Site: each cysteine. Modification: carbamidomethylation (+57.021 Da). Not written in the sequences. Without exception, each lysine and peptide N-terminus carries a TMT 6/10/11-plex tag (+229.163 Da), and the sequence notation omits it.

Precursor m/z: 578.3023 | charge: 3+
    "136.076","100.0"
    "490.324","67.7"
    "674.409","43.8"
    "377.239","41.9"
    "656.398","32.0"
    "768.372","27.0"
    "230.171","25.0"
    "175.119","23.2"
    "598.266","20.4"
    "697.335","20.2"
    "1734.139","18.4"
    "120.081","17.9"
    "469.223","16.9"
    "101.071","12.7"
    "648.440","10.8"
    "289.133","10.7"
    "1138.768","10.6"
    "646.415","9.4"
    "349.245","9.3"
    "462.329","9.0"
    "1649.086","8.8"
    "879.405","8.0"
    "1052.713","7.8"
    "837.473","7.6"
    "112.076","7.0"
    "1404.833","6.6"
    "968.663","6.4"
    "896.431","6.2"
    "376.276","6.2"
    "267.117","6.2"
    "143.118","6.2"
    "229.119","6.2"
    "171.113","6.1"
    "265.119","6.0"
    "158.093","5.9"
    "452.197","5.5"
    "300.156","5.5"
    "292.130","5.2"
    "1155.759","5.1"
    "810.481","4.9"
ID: FLPSYQAVEYMR, 99%
Modifications: only the fixed ones
Explained intensity: 84%
Backbone bonds with an ion: 9 of 11
Taxon: Homo sapiens
Measured neutral mass: 1731.885 Da
Identified fragments:
mz,ion
101.071,Imm-Q
120.081,Imm-F
136.076,Imm-Y
143.118,internal-AV-CO
158.093,y(1)-NH3
171.113,internal-AV
175.119,y(1)
229.119,internal-VE
230.171,intact tag
289.133,y(2)-NH3
292.130,internal-YQ
300.156,internal-AVE
349.245,a(1)
377.239,b(1)
452.197,y(3)-NH3
462.329,a(2)
469.223,y(3)
490.324,b(2)
598.266,y(4)
646.415,a(4)
656.398,b(4)-H2O
674.409,b(4)
697.335,y(5)
768.372,y(6)
837.473,b(5)
879.405,y(7)-NH3
896.431,y(7)

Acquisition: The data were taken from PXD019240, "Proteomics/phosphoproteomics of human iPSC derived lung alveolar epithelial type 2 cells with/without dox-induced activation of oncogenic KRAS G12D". The biological material was derived from Homo sapiens. Recorded for this sample: strain: iPSC line with NKX2-1 GFP and SFTPC tdTomato reporters; material: iPSC-derived alveolar epithelial type 2 cells; genotype: doxycycline-inducible KRAS G12D in AAVS1; extract: whole proteome; tmt mix: doxycycline vs vehicle. The enzyme used for digestion was trypsin. Source instrument: Q Exactive HF-X. Note that fragments of known charge are reported as if singly charged.